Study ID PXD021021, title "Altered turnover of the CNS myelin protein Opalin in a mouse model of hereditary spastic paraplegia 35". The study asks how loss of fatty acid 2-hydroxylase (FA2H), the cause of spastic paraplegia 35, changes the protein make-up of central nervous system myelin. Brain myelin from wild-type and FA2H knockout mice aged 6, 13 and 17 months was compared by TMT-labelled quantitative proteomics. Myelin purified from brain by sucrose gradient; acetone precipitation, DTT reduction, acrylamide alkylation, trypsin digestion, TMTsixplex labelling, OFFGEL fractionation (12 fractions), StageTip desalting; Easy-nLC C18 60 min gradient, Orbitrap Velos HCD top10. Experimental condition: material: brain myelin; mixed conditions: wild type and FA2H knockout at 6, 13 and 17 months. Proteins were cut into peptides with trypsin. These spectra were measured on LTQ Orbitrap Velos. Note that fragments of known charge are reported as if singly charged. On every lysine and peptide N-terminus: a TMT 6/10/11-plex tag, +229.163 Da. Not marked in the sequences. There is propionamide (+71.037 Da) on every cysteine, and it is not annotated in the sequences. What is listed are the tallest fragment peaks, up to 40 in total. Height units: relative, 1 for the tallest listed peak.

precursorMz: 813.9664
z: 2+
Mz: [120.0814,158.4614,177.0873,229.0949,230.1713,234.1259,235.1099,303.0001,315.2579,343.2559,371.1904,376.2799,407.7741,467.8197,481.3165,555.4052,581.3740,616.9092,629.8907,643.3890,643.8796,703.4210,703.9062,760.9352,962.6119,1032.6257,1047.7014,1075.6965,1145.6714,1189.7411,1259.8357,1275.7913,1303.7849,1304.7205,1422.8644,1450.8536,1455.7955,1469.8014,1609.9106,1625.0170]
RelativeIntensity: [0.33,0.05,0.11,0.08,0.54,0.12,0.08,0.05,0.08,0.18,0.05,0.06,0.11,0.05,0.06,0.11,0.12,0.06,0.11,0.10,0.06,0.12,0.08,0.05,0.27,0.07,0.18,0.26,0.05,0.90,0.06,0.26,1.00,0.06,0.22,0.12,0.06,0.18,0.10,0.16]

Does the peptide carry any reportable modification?
No, none to report.

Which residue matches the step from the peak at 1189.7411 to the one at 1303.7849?
The spacing of 114.0438 matches asparagine (N), whose residue mass is 114.0429.

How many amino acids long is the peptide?
10 residues in total.

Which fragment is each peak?
120.0814 → imm. F
177.0873 → y2
229.0949 → internal-NN
230.1713 → cleaved tag
235.1099 → internal-FS
315.2579 → a1
343.2559 → b1
643.3890 → b7-H2O++
643.8796 → b7-NH3++
760.9352 → b9-NH3++
962.6119 → b4
1047.7014 → a5
1075.6965 → b5
1189.7411 → b6
1275.7913 → a7
1303.7849 → b7
1422.8644 → a8
1450.8536 → b8

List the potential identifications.
LKDFLNNFSA (confident)

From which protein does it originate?
Lysophospholipase D GDPD1 (Gdpd1, Q9CRY7), residues 305 to 314.

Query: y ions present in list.
y2.

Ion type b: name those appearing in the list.
b1, b4, b5, b6, b7 and b8.

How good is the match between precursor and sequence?
The theoretical m/z is 813.9664, which gives an error of 0.0 ppm.